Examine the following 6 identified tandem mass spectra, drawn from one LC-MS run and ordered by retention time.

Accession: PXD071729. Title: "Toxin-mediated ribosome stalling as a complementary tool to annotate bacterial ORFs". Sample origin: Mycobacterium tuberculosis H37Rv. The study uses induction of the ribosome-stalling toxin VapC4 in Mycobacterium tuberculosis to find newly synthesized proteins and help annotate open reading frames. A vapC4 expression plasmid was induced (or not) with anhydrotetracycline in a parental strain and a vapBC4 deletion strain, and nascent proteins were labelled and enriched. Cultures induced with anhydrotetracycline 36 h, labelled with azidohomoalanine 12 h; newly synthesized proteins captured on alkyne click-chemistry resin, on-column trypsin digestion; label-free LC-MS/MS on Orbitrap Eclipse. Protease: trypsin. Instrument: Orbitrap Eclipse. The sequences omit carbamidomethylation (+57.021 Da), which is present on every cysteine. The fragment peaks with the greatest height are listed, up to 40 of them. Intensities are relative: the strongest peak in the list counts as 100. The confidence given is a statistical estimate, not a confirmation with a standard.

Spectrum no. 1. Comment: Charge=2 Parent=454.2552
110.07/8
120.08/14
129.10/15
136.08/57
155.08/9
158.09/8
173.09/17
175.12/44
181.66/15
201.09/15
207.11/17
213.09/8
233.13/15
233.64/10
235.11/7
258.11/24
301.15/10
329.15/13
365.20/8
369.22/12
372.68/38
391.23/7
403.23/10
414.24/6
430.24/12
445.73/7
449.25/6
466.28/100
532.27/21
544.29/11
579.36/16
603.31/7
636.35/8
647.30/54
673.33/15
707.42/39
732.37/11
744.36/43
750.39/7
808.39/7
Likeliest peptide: AEGALPPPR
Estimated confidence: 99%
Peak identities: 175.12: y(1) | 369.22: y(3) | 466.28: y(4) | 233.64: y(4) 2+ | 579.36: y(5) | 707.42: y(7) | 201.09: b(2) | 258.11: b(3) | 329.15: b(4) | 158.09: y(1)-NH3 | 449.25: y(4)-NH3 | 173.09: a(2) | 301.15: a(4)

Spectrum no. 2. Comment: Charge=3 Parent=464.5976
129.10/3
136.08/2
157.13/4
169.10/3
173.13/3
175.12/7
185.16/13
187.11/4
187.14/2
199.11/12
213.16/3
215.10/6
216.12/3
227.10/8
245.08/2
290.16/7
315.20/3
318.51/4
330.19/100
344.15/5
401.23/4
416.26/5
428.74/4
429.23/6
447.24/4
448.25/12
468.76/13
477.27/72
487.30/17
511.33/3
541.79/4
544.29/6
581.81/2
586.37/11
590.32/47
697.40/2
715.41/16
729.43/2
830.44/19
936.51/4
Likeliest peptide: IVPEPGVRPGSGAR
Estimated confidence: 99%
Peak identities: 175.12: y(1) | 447.24: y(5) | 544.29: y(6) | 428.74: y(9) 2+ | 477.27: y(10) 2+ | 541.79: y(11) 2+ | 590.32: y(12) 2+ | 213.16: b(2) | 936.51: y(10)-NH3 | 468.76: y(10)-NH3 2+ | 581.81: y(12)-NH3 2+ | 185.16: a(2) | 199.11: internal PE-CO | 227.10: internal PE
Looks chimeric with: VDEVALQR [z=2] - 215.10: b(2) | 344.15: b(3) | 416.26: y(3) | 487.30: y(4) | 586.37: y(5) | 715.41: y(6) | 830.44: y(7)

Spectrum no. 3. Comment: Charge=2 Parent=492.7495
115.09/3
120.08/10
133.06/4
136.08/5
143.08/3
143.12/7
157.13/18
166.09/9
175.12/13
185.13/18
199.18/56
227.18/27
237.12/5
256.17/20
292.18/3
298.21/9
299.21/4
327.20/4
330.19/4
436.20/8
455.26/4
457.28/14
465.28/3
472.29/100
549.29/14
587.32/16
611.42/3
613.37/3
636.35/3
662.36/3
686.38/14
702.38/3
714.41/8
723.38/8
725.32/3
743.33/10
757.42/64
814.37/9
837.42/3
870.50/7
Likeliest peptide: FNSSFGGLR
Estimated confidence: 90%
Peak identities: 175.12: y(1) | 636.35: y(6) | 723.38: y(7) | 837.42: y(8) | 120.08: F immonium

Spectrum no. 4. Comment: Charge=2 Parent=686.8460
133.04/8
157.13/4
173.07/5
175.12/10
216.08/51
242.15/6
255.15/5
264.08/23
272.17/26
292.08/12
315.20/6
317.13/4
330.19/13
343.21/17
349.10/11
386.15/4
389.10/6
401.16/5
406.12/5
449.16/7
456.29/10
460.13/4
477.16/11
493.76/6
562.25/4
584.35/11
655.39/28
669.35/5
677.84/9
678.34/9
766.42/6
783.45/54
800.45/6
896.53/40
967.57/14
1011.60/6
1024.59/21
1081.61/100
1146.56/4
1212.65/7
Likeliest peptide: CMGGAIQAQLAPR
Estimated confidence: 99%
Peak identities: 175.12: y(1) | 272.17: y(2) | 343.21: y(3) | 456.29: y(4) | 584.35: y(5) | 655.39: y(6) | 783.45: y(7) | 896.53: y(8) | 967.57: y(9) | 1024.59: y(10) | 1081.61: y(11) | 1212.65: y(12) | 292.08: b(2) | 349.10: b(3) | 406.12: b(4) | 477.16: b(5) | 255.15: y(2)-NH3 | 766.42: y(7)-NH3 | 133.04: a(1) | 264.08: a(2) | 449.16: a(5) | 677.84: precursor-H2O 2+ | 242.15: internal IQ | 317.13: internal MGGA | 678.34: precursor-H2O 2+ isotope

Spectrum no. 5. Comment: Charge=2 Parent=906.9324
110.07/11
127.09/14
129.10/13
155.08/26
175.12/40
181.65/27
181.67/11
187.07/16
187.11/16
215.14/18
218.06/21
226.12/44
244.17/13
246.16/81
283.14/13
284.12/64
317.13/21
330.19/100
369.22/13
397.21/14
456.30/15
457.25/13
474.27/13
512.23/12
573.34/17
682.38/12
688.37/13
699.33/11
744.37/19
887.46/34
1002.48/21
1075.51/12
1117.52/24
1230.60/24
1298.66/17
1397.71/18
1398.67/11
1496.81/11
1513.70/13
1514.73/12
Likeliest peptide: DAIPGELDDAQDVLDAR
Estimated confidence: 99%
Peak identities: 175.12: y(1) | 246.16: y(2) | 474.27: y(4) | 573.34: y(5) | 688.37: y(6) | 887.46: y(8) | 1002.48: y(9) | 1117.52: y(10) | 1230.60: y(11) | 1513.70: y(14) | 187.07: b(2) | 397.21: b(4) | 1398.67: y(13)-H2O | 284.12: internal PGE | 512.23: internal PGELD

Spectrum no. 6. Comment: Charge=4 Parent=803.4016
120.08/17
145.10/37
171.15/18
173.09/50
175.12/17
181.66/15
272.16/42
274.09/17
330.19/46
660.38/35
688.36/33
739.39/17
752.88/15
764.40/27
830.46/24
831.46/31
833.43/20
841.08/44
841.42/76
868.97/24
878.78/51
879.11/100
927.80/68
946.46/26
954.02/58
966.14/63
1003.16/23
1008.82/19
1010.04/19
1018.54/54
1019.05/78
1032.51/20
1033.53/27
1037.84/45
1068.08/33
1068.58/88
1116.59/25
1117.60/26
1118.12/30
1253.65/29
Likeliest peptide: VSQDFLDDLDRLQANYAGRPSPLYEATR
Estimated confidence: 90%
Peak identities: 175.12: y(1) | 1033.53: y(9) | 833.43: y(15) 2+ | 688.36: y(18) 3+ | 764.40: y(20) 3+ | 841.08: y(22) 3+ | 878.78: y(23) 3+ | 927.80: y(24) 3+ | 966.14: y(25) 3+ | 1008.82: y(26) 3+ | 1037.84: y(27) 3+ | 120.08: F immonium | 841.42: y(22) 3+ isotope | 879.11: y(23) 3+ isotope